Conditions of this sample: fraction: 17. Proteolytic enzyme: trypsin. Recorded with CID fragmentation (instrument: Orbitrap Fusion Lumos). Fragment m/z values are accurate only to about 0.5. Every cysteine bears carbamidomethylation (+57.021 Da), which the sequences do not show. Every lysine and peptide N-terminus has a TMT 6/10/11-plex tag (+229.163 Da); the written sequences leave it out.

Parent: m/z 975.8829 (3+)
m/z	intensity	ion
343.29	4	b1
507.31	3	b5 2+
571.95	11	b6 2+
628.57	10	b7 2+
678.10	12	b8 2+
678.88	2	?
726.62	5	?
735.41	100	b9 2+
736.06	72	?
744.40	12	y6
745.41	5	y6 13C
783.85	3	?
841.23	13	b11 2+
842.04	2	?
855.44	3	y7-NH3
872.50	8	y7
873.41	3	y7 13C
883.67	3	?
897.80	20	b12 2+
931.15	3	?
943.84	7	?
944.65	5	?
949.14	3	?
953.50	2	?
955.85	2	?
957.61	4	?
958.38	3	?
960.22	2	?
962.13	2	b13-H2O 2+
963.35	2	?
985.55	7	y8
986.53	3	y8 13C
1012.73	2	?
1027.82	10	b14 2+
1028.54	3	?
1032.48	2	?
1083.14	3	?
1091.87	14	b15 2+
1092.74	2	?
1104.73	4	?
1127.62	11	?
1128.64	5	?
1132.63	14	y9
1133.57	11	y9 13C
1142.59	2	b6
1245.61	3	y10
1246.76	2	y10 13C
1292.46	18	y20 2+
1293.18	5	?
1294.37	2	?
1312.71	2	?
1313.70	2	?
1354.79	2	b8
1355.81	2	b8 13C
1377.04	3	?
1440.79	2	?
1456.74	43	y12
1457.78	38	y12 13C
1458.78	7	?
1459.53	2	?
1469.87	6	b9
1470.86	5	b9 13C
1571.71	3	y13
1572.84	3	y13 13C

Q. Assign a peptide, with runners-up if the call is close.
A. LPSKEELVDPNIFIQPITEER, near certain, 99%

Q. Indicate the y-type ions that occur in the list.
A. y6, y7, y8, y9, y10, y12, y13 and y20.

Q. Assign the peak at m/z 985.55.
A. The identity of the m/z 985.55 peak is y8: the last 8 residues (IQPITEER), charge 1+.